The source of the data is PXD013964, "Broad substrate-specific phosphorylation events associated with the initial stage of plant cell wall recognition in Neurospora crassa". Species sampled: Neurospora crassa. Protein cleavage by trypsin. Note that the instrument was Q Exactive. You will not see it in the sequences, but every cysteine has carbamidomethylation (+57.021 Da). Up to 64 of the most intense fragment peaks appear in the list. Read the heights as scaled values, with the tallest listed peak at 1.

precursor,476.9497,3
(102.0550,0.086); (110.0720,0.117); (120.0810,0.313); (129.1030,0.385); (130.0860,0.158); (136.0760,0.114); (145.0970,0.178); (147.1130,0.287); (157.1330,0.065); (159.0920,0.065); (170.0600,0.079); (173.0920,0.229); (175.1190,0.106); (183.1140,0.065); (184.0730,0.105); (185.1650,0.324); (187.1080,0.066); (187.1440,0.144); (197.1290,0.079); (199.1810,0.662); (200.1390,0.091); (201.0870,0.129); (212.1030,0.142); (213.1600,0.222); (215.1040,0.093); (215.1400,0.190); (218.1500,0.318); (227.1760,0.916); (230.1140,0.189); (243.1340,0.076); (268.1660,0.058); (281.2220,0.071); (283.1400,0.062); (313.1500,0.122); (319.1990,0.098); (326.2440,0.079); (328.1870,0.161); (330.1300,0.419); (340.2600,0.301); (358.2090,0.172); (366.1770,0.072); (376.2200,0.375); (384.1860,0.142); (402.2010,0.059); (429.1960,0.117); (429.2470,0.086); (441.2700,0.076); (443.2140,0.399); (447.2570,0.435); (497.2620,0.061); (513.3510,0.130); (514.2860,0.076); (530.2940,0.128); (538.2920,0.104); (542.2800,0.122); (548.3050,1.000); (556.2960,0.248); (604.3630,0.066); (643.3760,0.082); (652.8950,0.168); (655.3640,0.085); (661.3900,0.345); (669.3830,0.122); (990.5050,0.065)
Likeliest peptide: ILIVDDVITAGTAK
Estimated confidence: near certain
Calculated monoisotopic mass: 1427.8235 Da; Matched intensity: 76%; Backbone bonds with an ion: 11 of 13; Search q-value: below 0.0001; From protein: Orotate phosphoribosyltransferase (ura-5, Q7RVF7); Residues the ladder does not order: none
Assigned peaks: {"y1-H2O": 129.1030, "y1-NH3": 130.0860, "int. TA-CO": 145.0970, "y1": 147.1130, "int. TA": 173.0920, "int. IV-CO": 185.1650, "int. VD-CO": 187.1080, "int. IT-CO": 187.1440, "int. IT-H2O": 197.1290, "a2": 199.1810, "y2-H2O": 200.1390, "int. TAG-H2O": 212.1030, "int. IV": 213.1600, "int. VD": 215.1040, "int. IT": 215.1400, "y2": 218.1500, "b2": 227.1760, "int. TAG": 230.1140, "y3": 319.1990, "int. LIV": 326.2440, "int. IVD": 328.1870, "int. VDD": 330.1300, "b3": 340.2600, "y4-H2O": 358.2090, "y4": 376.2200, "int. VDDV": 429.1960, "y5-H2O": 429.2470, "int. LIVD": 441.2700, "int. IVDD": 443.2140, "y5": 447.2570, "y6-H2O": 530.2940, "y6": 548.3050, "y7-H2O": 643.3760, "y7": 661.3900, "b6": 669.3830, "y10": 990.5050}